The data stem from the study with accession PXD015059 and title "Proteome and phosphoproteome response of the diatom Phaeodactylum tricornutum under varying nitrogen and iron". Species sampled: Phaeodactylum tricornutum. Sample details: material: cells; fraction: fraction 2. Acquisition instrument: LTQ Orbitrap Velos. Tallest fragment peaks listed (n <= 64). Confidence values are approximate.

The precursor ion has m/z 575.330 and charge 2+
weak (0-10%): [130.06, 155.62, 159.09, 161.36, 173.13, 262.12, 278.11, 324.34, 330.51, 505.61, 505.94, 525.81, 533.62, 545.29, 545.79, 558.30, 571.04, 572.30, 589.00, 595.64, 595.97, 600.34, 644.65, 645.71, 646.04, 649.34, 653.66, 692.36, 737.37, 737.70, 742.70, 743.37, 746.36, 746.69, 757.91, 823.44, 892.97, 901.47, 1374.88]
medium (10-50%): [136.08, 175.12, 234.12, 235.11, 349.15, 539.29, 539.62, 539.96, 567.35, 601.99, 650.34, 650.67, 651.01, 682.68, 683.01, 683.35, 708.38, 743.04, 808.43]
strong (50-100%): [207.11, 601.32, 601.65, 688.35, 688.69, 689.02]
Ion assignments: no ion series assigned
Candidate peptides: not identified
Measured neutral mass: 1148.645 Da